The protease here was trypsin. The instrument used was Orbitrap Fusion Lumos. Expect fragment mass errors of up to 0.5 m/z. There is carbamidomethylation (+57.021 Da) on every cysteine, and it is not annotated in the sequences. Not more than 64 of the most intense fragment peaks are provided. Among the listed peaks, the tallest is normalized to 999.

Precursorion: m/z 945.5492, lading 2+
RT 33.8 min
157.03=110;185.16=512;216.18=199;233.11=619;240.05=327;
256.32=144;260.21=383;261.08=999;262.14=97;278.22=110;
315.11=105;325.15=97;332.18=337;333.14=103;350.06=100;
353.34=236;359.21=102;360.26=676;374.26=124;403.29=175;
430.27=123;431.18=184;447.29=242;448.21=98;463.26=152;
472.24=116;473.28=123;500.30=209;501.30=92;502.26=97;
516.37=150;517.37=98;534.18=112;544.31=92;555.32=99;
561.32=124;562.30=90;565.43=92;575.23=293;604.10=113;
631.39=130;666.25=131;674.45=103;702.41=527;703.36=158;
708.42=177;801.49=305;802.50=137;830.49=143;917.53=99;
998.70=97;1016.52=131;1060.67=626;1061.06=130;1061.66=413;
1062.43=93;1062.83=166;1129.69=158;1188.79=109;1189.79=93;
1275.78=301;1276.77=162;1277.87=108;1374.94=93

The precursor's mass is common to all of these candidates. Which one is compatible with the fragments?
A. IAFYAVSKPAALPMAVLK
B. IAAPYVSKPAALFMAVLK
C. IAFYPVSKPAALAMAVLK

B. Matching the b and y ions to the spectrum gives 6 for A, 16 for B and 7 for C.

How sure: 99%
What each peak is: 185.16 -> b2, 256.32 -> b3, 260.21 -> y2, 353.34 -> b4, 359.21 -> y3, 430.27 -> y4, 516.37 -> b5, 544.31 -> y5-17, 561.32 -> y5, 674.45 -> a7, 702.41 -> b7, 703.36 -> b7 iso1, 708.42 -> y6, 830.49 -> b8, 998.70 -> b10, 1060.67 -> y10, 1188.79 -> y11, 1189.79 -> y11 iso1, 1275.78 -> y12, 1276.77 -> y12 iso1, 1374.94 -> y13